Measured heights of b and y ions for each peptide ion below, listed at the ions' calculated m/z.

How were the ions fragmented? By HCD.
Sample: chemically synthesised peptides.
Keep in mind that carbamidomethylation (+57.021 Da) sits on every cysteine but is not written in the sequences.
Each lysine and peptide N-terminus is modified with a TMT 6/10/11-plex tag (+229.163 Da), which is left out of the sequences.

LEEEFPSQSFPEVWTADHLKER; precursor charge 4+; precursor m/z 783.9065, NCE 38
175.119 90 y1
304.162 20 y2
343.254 100 b1
456.285 360 y5++
472.297 90 b2
549.317 40 y7++
570.644 90 y12+++
599.841 120 y8++
601.339 180 b3
661.419 40 y3
692.880 260 y9++
730.382 769 b4
742.415 240 y10++
774.503 30 y4
806.936 140 y11++
855.462 999 y12++
877.450 909 b5
911.562 200 y5
928.996 110 y13++
972.512 120 y14++
974.503 10 b6
1026.589 50 y6
1061.535 70 b7
1080.058 20 y16++
1097.626 50 y7
1128.584 20 y17++
1189.594 20 b8
1198.674 70 y8
1276.626 20 b9
1384.753 50 y9

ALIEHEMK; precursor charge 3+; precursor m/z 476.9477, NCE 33
301.207 90 b1
376.276 310 y1
387.212 240 y4++
397.242 490 b5++
414.291 320 b2
451.734 20 y5++
461.763 250 b6++
507.316 719 y2
527.284 20 b7++
527.375 350 b3
636.359 719 y3
656.418 999 b4
773.418 90 y4
793.477 30 b5
902.460 30 y5

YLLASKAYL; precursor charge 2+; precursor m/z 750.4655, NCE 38
295.165 20 y2
393.234 999 b1
506.318 689 b2
567.868 460 b6++
603.387 440 b7++
619.402 480 b3
684.918 280 b8++
690.439 320 b4
723.460 120 y4
777.471 130 b5
810.492 230 y5
881.529 290 y6
994.613 230 y7
1107.698 170 y8

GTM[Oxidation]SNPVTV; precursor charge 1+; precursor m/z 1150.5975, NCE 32
219.134 57 y2
287.192 94 b1
388.239 264 b2
415.255 132 y4
529.298 38 y5
535.275 151 b3
622.307 207 b4
736.350 999 b5
833.402 151 b6
932.471 358 b7
1033.519 189 b8

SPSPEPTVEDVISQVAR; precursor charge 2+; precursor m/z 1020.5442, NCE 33
175.119 150 y1
246.156 40 y2
317.202 999 b1
345.224 30 y3
414.255 20 b2
473.283 150 y4
501.287 390 b3
560.315 80 y5
657.357 160 y12++
673.399 60 y6
727.382 440 b5
770.404 100 y14++
772.468 430 y7
813.920 30 y15++
824.435 10 b6
862.447 160 y16++
887.495 110 y8
925.483 40 b7
1016.537 100 y9
1024.551 60 b8
1115.605 50 y10
1153.594 40 b9
1216.653 30 y11
1268.621 180 b10
1313.706 440 y12
1367.689 50 b11
1442.749 20 y13
1480.773 30 b12
1539.801 170 y14
1567.805 10 b13
1626.833 40 y15
1723.886 190 y16
1865.969 20 b16

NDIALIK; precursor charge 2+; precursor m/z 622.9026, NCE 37
344.213 180 b1
376.276 579 y1
459.240 999 b2
489.360 310 y2
572.324 350 b3
602.444 240 y3
643.361 539 b4
673.481 330 y4
756.445 500 b5
786.565 250 y5
869.529 220 b6
901.592 90 y6

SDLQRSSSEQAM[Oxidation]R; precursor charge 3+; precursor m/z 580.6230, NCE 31
175.119 333 y1
432.229 999 b2
610.309 666 b9++
654.820 999 y11++
709.857 333 b11++